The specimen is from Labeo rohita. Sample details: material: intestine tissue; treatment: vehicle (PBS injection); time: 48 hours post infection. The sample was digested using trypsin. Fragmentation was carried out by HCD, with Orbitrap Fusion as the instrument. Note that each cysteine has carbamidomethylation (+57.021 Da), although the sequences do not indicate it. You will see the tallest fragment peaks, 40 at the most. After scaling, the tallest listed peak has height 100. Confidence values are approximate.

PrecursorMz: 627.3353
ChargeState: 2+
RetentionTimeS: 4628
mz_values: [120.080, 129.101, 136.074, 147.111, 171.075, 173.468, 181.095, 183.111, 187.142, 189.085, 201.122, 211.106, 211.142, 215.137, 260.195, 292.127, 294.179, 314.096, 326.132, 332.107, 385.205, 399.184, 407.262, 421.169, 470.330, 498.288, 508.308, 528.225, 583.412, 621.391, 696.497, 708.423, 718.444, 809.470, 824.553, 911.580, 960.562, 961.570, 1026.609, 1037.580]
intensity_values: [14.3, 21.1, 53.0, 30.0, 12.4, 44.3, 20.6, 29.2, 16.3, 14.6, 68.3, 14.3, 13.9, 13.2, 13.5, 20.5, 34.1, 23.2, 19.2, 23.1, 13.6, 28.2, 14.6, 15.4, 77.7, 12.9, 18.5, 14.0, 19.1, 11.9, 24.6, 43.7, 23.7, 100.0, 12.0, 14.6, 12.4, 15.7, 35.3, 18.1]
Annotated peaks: 147.111 is y1 +K, 294.179 is y2 +F, 407.262 is y3 +I, 508.308 is y4 +T, 621.391 is y5 +L, 708.423 is y6 +S, 809.470 is y7 +T, 1037.580 is y9 +DI, 332.107 is b3 +ESD, 129.101 is y1-H2O, 314.096 is b3-H2O, 528.225 is b5-H2O, 189.085 is a2, 120.080 is immonium F
Best hit: ESDITSLTIFK
P(correct): 0.99
PTMs: none
Monoisotopic mass: 1252.6551 Da
Explained intensity: 37%
Bonds covered: 9 of 10
Observed mass: 1252.656 Da
Likely also present: EVDSQLLPLIK/2 at m/z 627.87, with 260.195 is y2, 470.330 is y4, 583.412 is y5, 696.497 is y6, 824.553 is y7, 911.580 is y8, 1026.609 is y9